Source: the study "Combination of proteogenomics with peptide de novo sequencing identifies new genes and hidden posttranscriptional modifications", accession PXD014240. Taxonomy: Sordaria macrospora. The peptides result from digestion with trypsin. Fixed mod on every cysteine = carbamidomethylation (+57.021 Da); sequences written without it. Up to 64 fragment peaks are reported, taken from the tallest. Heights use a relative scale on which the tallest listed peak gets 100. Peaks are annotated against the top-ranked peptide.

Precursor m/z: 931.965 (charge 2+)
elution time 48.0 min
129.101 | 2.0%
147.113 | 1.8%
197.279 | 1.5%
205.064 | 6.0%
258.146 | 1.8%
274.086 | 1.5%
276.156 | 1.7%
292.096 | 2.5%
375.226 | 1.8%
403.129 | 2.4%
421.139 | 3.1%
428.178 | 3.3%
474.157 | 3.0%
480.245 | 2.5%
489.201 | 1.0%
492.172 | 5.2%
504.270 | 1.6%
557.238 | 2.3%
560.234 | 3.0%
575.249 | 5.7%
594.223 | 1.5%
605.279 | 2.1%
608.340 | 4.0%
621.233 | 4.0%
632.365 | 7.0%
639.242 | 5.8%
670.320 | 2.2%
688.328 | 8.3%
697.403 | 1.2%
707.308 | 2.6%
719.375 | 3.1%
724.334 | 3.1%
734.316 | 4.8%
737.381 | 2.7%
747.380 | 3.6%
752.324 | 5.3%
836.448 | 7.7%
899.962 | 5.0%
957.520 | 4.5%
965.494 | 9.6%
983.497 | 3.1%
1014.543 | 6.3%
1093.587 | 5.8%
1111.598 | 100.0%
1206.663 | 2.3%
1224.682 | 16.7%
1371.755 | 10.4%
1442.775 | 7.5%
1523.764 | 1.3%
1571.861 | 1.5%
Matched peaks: 147.113 = y1; 276.156 = y2; 375.226 = y3; 504.270 = y4; 632.365 = y5; 747.380 = y6; 957.520 = y8; 1014.543 = y9; 1111.598 = y10; 1224.682 = y11; 1371.755 = y12; 1442.775 = y13; 1571.861 = y14; 205.064 = b2; 292.096 = b3; 421.139 = b4; 492.172 = b5; 639.242 = b6; 752.324 = b7; 129.101 = y1-H2O; 258.146 = y2-H2O; 1093.587 = y10-H2O; 1206.663 = y11-H2O; 274.086 = b3-H2O; 403.129 = b4-H2O; 428.178 = b5-CH4SO; 474.157 = b5-H2O; 575.249 = b6-CH4SO; 621.233 = b6-H2O; 688.328 = b7-CH4SO; 734.316 = b7-H2O; 1523.764 = b15-CH4SO; 724.334 = a7; 899.962 = precursor-CH4SO++; 480.245 = int(PGPID); 608.340 = int(PGPIDK)
Best candidate: M[Oxidation]GSEAFLPGPIDKEVEK 99%
Modified residues: oxidation on M1; Chemical formula: C82H131N19O28S; Calculated monoisotopic mass: 1861.9132 Da; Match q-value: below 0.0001; Source protein: Ysc84 actin-binding domain-containing protein (SMACR_08560, A0A8S9A4L9); Species: Sordaria macrospora; Measured neutral mass: 1861.915 Da